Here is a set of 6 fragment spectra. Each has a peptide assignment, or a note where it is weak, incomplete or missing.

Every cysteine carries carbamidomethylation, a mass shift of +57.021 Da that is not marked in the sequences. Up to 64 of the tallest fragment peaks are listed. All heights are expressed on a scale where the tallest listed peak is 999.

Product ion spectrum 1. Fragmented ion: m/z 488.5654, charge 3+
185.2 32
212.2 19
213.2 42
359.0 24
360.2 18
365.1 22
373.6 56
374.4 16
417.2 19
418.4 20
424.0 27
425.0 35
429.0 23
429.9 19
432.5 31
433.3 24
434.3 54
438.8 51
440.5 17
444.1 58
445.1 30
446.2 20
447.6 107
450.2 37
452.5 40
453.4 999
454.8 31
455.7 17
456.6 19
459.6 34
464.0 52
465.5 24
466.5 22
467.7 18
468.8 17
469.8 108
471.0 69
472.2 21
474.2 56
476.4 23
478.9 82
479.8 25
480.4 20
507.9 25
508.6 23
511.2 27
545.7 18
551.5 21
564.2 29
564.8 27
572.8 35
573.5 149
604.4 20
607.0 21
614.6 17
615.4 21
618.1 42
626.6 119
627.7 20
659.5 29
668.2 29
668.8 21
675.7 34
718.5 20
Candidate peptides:
  MNPTRS(ph)ARPPEK 0.55
  MNPT(ph)RSARPPEK 0.40
Neutral mass: 1462.674 Da
Assigned peaks (first sequence):
y(5) 626.6
y(4)-NH3 453.4
y(5) M+1 627.7

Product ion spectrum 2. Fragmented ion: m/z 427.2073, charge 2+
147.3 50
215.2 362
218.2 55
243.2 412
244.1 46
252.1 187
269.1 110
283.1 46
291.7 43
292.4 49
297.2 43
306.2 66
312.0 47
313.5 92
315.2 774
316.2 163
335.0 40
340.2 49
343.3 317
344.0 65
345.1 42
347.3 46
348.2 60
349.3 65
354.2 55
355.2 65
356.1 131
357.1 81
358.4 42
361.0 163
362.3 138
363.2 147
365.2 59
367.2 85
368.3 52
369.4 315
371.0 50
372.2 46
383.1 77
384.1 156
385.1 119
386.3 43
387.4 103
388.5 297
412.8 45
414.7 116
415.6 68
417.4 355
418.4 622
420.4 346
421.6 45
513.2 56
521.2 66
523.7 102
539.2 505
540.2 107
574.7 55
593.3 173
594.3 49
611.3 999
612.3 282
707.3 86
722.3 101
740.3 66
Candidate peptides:
  ELT(ph)VPSK 0.40
  ELTVPS(ph)K 0.40
Neutral mass: 852.400 Da
Assigned peaks (first sequence):
y(1) 147.3
y(5) 611.3
b(2) 243.2
b(6) 707.3
y(5)-H3PO4 513.2
y(5)-H2O 593.3
a(2) 215.2
parent-H2O++ 418.4
y(5) M+1 612.3

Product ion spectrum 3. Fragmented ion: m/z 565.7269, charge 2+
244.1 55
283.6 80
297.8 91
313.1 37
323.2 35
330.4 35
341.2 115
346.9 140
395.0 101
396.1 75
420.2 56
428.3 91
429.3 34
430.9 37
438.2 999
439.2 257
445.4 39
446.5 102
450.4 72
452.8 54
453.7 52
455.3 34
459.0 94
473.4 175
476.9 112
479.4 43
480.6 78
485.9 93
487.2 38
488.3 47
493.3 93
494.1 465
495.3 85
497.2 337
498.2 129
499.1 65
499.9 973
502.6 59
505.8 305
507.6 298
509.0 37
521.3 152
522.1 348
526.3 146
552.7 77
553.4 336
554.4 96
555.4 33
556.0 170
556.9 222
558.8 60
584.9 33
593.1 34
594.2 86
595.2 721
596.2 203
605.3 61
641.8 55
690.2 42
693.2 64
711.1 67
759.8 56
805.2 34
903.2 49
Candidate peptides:
  ARS(ph)MS(ph)PPPK 0.99
Neutral mass: 1129.439 Da
Assigned peaks:
y(2) 244.1
y(3) 341.2
y(4) 438.2
y(5) 605.3
y(7) 903.2
b(3) 395.0
b(4) 526.3
b(5) 693.2
y(3)-H2O 323.2
y(7)-H3PO4 805.2
b(4)-H3PO4 428.3
b(5)-H3PO4 595.2
parent-H2O++ 556.9
b(4)-H3PO4 M+1 429.3
y(4) M+1 439.2
b(5)-H3PO4 M+1 596.2

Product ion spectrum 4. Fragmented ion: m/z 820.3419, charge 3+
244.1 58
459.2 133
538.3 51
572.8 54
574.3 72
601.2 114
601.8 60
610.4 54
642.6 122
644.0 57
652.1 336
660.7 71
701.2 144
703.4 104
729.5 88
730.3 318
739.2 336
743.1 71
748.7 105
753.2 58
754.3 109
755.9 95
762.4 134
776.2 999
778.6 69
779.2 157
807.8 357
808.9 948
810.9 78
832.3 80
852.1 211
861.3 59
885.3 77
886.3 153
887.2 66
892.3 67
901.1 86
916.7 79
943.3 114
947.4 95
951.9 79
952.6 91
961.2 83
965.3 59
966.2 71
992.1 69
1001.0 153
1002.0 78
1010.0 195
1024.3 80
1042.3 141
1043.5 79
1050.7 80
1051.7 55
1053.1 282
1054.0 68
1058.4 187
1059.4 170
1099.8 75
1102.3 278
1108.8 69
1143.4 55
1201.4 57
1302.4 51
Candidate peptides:
  QKSDAEEDGVTGS(ph)QDEEDSKPK 0.90
  QKSDAEEDGVT(ph)GSQDEEDSKPK 0.10
Neutral mass: 2458.004 Da
Assigned peaks (first sequence):
y(2) 244.1
y(5) 574.3
y(6) 703.4
y(7) 832.3
y(8) 947.4
y(9)++ 538.3
y(14)++ 779.2
y(16)++ 901.1
y(17)++ 965.3
y(20)++ 1102.3
y(10)-H3PO4++ 572.8
y(11)-H3PO4 1201.4
y(12)-H3PO4 1302.4
y(12)-H3PO4++ 652.1
y(14)-H3PO4++ 730.3
y(16)-H3PO4++ 852.1
y(17)-H3PO4++ 916.7
y(20)-H3PO4++ 1053.1
b(8)-H2O 885.3
b(8)-NH3 886.3
b(10)-NH3 1042.3
y(4) or b(4) 459.2
y(16)+++ or y(11)-H3PO4++ 601.2
y(12)++ or y(13)-H3PO4++ 701.2
b(21)-H3PO4+++ or b(20)+++ 739.2
b(17)++ or b(9)-NH3 943.3
b(18)++ or y(18)++ 1001.0
y(19)++ or y(9)-NH3 1058.4
b(8)-NH3 M+1 887.2
b(10)-NH3 M+1 1043.5

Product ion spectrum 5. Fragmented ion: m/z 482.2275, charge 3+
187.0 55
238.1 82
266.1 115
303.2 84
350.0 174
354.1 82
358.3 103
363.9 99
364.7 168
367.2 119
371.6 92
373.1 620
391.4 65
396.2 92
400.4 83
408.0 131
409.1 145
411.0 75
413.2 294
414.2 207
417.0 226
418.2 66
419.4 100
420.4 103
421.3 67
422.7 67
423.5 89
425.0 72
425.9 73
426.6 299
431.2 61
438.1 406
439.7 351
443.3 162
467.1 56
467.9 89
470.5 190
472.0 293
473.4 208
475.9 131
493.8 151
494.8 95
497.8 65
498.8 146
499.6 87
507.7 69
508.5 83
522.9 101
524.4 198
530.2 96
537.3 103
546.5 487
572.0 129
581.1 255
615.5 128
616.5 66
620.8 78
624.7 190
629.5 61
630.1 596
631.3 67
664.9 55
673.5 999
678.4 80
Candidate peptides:
  VSLDRS(ph)SSEKEK 0.45
  VSLDRSS(ph)SEKEK 0.35
  VSLDRSSS(ph)EKEK 0.15
Neutral mass: 1443.661 Da
Assigned peaks (first sequence):
y(6)++ 354.1
y(7)++ 438.1
y(10)++ 630.1
y(11)++ 673.5
b(2) 187.0
b(7)++ 413.2
b(8)-H3PO4++ 408.0

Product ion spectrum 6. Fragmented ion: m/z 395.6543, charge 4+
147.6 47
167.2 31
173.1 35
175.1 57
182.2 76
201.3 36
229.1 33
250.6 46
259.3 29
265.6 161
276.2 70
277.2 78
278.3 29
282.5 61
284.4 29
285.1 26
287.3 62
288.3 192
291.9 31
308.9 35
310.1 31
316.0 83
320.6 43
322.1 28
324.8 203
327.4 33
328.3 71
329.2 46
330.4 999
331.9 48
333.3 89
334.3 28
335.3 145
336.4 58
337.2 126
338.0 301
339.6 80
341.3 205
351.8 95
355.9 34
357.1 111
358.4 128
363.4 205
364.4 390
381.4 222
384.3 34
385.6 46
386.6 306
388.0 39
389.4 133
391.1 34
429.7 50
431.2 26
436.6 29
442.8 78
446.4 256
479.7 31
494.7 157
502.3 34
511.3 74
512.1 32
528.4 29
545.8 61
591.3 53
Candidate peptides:
  RHS(ph)HS(ph)HSPMSTR 0.45
  RHS(ph)HSHS(ph)PMSTR 0.45
  RHSHS(ph)HS(ph)PMSTR 0.10
Neutral mass: 1578.588 Da
Assigned peaks (first sequence):
y(1) 175.1
y(5) 591.3
b(7)-H3PO4++ 446.4
b(8)-H3PO4++ 494.7
b(8)-H3PO4+++ or b(7)+++ 330.4

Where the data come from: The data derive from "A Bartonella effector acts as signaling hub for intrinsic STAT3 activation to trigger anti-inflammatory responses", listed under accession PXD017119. The sample was obtained from Mus musculus. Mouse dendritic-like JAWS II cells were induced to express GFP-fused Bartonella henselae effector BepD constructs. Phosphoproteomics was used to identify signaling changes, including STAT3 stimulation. Acquisition was done on LTQ Orbitrap Elite. Expect fragment mass errors of up to 0.5 m/z.